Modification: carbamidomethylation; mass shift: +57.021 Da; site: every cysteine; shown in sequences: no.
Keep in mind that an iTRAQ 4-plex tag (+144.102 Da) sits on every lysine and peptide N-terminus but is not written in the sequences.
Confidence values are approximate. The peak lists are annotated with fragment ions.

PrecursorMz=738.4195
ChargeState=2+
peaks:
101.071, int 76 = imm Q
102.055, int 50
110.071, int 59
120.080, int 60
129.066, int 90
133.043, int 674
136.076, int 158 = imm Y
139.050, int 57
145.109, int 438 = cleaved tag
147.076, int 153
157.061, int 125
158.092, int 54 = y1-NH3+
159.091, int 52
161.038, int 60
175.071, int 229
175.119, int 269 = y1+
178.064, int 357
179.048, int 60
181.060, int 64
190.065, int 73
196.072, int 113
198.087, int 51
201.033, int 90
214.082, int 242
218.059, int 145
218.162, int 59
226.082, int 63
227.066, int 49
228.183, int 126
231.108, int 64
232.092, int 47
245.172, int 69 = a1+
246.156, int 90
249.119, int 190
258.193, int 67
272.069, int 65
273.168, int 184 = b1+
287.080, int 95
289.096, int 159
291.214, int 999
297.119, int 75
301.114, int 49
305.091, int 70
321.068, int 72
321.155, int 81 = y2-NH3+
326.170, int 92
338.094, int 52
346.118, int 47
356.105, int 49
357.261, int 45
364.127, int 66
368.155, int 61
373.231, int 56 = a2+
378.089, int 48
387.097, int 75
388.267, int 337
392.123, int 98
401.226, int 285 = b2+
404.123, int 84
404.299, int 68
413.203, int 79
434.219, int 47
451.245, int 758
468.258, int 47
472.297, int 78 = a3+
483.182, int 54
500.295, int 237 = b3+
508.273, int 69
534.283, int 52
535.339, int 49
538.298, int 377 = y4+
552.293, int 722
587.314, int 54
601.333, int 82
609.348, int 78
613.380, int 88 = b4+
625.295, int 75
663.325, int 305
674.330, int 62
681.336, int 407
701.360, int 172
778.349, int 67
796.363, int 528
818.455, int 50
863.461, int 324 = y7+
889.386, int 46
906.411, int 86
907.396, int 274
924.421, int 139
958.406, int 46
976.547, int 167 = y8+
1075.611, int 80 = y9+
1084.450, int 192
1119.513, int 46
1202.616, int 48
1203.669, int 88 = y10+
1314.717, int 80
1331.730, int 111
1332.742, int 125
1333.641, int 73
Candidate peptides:
* QQVLPLDSIYR, 99%
PTMs: only the fixed ones
Theoretical neutral mass: 1474.8266 Da
Mass error: -1.4 ppm
Matched intensity: 22%
Backbone bonds with an ion: 6 of 10
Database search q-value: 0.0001

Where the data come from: Taxonomy: Mus musculus. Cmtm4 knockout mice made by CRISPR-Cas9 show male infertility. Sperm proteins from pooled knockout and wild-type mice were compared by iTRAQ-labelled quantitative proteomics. Digestion: trypsin. Source instrument: Q Exactive.